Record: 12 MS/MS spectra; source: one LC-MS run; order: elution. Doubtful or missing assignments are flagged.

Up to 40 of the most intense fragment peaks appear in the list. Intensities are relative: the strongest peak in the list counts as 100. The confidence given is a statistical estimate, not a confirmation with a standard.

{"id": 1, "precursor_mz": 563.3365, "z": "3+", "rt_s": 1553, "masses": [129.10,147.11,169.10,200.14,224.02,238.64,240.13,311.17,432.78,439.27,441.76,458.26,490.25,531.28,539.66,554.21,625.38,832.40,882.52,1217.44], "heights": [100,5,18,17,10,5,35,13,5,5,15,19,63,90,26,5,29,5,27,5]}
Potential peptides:
1) PAAAKAPAKPAATRAPAK - 0.60
2) APAAKPAAKPAATKAPAR - 0.30
The evidence is split between these peptides.
Fragment matches under the best match:
129.10 y1-H2O
240.13 b3
625.38 y13^2
882.52 y9
169.10 b2
200.14 y2-H2O
441.76 y9^2
311.17 b4
147.11 y1
439.27 b5

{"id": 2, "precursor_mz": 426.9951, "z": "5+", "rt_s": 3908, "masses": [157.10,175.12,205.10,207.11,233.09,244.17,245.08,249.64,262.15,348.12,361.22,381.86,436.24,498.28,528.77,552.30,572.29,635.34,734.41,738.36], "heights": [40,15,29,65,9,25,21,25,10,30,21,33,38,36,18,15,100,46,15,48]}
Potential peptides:
1) TMDEYNSFSGQHVHHVSR - 0.99
Mods: none; Explained intensity: 70%; Backbone bonds with an ion: 11 of 17; Order not fixed by the main ion series: T1-M2, E4-F8, G10-Q11
Fragment matches:
572.29 y10^2
635.34 y5
436.24 y7^2
498.28 y4
381.86 y10^3
348.12 b3
205.10 a2
249.64 y4^2
245.08 int DE
361.22 y3
528.77 y9^2
175.12 y1
734.41 y6
262.15 y2
233.09 b2

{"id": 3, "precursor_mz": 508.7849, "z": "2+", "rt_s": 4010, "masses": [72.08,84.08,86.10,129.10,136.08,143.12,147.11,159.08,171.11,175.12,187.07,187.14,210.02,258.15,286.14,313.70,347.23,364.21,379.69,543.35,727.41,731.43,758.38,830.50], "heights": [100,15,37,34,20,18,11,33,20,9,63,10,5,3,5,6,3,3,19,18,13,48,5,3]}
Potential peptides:
1) DAVSTPVTVK - 0.99
Mods: none; Explained intensity: 76%; Backbone bonds with an ion: 5 of 9; Order not fixed by the main ion series: D1-A2, S4-T5, P6-V7, T8-V9
Fragment matches:
72.08 imm V
187.07 b2
731.43 y7
129.10 y1-H2O
159.08 a2
171.11 int AV
543.35 y5
143.12 int AV-CO
84.08 imm K-NH3
147.11 y1
313.70 y6-H2O^2
286.14 b3
830.50 y8
258.15 a3
347.23 y3

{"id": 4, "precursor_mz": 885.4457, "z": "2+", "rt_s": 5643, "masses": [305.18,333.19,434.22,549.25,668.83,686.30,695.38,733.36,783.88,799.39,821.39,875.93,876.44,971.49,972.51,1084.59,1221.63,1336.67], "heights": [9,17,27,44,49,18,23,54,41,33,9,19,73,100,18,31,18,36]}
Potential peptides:
1) LRGEVAVMDIHDETGK - 0.90
Mods: none; Explained intensity: 83%; Backbone bonds with an ion: 6 of 15; Order not fixed by the main ion series: L1-D9, G15-K16
Fragment matches:
971.49 b9
876.44 parent-H2O^2
733.36 b13^2
668.83 b12^2
549.25 y5
783.88 b14^2
1336.67 b12
799.39 y7
1084.59 b10
434.22 y4
1221.63 b11
305.18 y3

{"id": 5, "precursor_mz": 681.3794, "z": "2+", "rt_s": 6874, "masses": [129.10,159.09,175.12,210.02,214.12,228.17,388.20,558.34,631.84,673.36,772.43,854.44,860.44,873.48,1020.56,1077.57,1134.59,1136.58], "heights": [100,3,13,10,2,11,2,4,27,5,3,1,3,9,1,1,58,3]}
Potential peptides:
1) VKGGFTVDVNGIR - 0.99
Mods: none; Explained intensity: 52%; Backbone bonds with an ion: 8 of 12; Order not fixed by the main ion series: G4-F5, V9-I12
Fragment matches:
1134.59 y11
631.84 y12^2
175.12 y1
228.17 b2
873.48 y8
673.36 y6
558.34 y5
772.43 y7
214.12 int VN
1077.57 y10

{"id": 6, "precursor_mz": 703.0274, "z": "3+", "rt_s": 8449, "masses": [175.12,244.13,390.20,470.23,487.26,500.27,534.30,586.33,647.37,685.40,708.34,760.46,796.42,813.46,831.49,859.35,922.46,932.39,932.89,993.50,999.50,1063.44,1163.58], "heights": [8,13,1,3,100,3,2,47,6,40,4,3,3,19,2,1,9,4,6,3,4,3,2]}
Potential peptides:
1) IKEYILAGDC(+57.02)MQVVPSQR - 0.99
Mods: carbamidomethylation on C10; Explained intensity: 87%; Backbone bonds with an ion: 11 of 17; Order not fixed by the main ion series: I1-Y4, G8-C10, S16-Q17
Fragment matches:
487.26 y4
586.33 y5
685.40 y6
813.46 y7
244.13 y4^2
175.12 y1
647.37 b5
760.46 b6
796.42 y7-NH3
470.23 y4-NH3
534.30 b4
1163.58 b10
831.49 b7
390.20 y3

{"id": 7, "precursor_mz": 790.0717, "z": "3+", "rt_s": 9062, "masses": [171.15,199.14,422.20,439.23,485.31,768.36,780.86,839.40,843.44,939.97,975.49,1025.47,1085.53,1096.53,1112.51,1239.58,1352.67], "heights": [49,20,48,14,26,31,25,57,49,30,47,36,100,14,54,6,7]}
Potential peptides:
1) VVGYASSSLFDRKDPFNPVNR - 0.60
Fragment matches:
1085.53 y19^2
843.44 y7
171.15 a2
975.49 y17^2
939.97 y16^2
199.14 b2

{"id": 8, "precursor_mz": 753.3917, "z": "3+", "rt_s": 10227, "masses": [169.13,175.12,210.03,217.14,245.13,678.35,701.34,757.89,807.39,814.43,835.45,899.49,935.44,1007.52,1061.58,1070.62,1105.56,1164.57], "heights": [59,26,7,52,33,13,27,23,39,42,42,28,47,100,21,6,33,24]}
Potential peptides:
1) LMTDGILLAETQHDRFLER - 0.90
Mods: none; Explained intensity: 53%; Backbone bonds with an ion: 6 of 18; Order not fixed by the main ion series: L1-M2, T3-D4, G5-I6, A9-E18
Fragment matches:
1007.52 y17^2
217.14 a2
814.43 y13^2
245.13 b2
899.49 y15^2
701.34 y11^2
175.12 y1
757.89 y12^2

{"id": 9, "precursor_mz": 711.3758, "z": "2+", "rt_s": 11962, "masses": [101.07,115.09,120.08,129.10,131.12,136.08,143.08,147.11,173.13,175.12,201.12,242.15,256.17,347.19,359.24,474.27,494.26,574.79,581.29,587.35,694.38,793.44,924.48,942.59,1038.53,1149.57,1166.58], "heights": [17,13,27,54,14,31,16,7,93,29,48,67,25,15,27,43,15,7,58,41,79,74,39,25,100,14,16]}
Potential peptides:
1) AALQNMVLSFAEK - 0.99
Mods: none; Explained intensity: 79%; Backbone bonds with an ion: 10 of 12; Order not fixed by the main ion series: A11-E12
Fragment matches:
1038.53 y9
173.13 int LS-CO
694.38 y6
793.44 y7
242.15 int LQ
581.29 y5
129.10 y1-H2O
201.12 int LS
924.48 y8
120.08 imm F
256.17 b3
101.07 imm Q
143.08 b2
1166.58 y10
347.19 y3
494.26 y4
1149.57 y10-NH3
115.09 a2
147.11 y1
574.79 y10-H2O^2

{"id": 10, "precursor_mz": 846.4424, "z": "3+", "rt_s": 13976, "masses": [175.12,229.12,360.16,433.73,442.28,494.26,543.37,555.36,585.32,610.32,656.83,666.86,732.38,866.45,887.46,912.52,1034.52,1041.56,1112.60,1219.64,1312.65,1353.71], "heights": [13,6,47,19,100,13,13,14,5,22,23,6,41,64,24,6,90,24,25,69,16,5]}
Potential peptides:
1) RGPGEQLSSTLADLAEEDLLPVAR - 0.90
Mods: none; Explained intensity: 34%; Backbone bonds with an ion: 7 of 23; Order not fixed by the main ion series: R1-D13, E17-L19, P21-A23
Fragment matches:
442.28 y4
1112.60 y10
1041.56 y9
656.83 b13^2
1312.65 b13
555.36 y5
175.12 y1
912.52 y8

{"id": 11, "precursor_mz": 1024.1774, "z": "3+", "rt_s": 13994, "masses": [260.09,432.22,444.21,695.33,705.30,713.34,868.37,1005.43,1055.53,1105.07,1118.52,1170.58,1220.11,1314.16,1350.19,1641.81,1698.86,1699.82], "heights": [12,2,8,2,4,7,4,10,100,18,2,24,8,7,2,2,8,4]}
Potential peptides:
1) SGDLASTVMVPNSLGPAELLLHYGTDEQR - 0.90
Mods: none; Explained intensity: 96%; Backbone bonds with an ion: 13 of 28; Order not fixed by the main ion series: S1-D3, L4-A5, S6-T7, P11-L14, P16-L20, G24-D26, E27-R29
Fragment matches:
1055.53 y19^2
1170.58 y21^2
1105.07 y20^2
260.09 b3
1005.43 y8
1220.11 y22^2
1698.86 y15
444.21 b5
713.34 b8-H2O
1314.16 y24^2
868.37 y7
705.30 y6
432.22 y3
1118.52 y9
1641.81 y14

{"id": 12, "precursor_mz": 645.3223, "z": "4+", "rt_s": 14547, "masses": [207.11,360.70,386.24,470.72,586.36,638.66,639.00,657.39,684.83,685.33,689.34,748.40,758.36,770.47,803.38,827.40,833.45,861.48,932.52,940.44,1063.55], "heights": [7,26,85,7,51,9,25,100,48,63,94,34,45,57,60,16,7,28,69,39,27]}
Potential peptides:
1) VSYRELLAMFWELHNPTQGMR - 0.90
Mods: none; Explained intensity: 57%; Backbone bonds with an ion: 8 of 20; Order not fixed by the main ion series: V1-L6, W11-L13, P16-R21
Fragment matches:
689.34 y6
932.52 b8
685.33 y11^2 iso1
803.38 y7
684.83 y11^2
758.36 y12^2
940.44 y8
748.40 b6
861.48 b7
1063.55 b9
470.72 y8^2

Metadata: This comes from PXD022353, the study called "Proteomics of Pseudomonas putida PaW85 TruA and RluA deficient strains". Biological source: Pseudomonas putida KT2440. Conditions of this sample: strain: PaW85 (KT2440 isogenic); material: whole cells; genotype: wild type; medium: M9 glucose + casamino acids; time: mid-log phase. The sample was digested using trypsin. The mass spectrometer used for acquisition was LTQ Orbitrap XL.